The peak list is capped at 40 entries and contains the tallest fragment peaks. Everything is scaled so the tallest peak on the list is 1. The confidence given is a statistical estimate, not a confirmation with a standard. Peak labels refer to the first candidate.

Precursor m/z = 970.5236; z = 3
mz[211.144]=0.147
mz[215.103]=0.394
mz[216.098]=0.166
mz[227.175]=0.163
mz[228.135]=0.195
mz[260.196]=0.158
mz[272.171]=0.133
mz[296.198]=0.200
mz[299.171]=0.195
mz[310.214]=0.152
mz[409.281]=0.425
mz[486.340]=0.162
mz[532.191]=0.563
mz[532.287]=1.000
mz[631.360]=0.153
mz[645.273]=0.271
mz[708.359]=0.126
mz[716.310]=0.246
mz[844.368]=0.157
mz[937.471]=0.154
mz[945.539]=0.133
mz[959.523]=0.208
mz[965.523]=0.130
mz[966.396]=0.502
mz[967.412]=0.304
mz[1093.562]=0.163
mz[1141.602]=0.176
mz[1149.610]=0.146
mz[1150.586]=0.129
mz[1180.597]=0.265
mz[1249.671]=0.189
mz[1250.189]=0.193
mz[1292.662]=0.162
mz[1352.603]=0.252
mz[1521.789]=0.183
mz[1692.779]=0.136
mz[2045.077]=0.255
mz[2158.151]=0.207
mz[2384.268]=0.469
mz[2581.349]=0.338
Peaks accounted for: y2 260.196 | y5 708.359 | y7 937.471 | y9 1093.562 | y10 1180.597 | y13 1521.789 | y20++ 1149.610 | b2 215.103
Suggested sequence: DVIGQVQIDLGHIDLISGVTQWFDLK (confidence 90%)
Modified residues: none
Elemental formula: C133H209N33O40
Mass error: +5.3 ppm
Explained intensity: 16%
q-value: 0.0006
Taxon: Danio rerio
Residues the ladder does not order: D1-V2, I3-V6, Q7-I13, D14-I16, G18-V19, T20-Q21, W22-D24, L25-K26

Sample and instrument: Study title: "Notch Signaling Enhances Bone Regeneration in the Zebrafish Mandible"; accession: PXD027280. Organism(s): Danio rerio. Recorded for this sample: material: regenerating mandible tissue. Digestion enzyme: trypsin. Run on Q Exactive HF. Note that fragments of known charge are reported as if singly charged.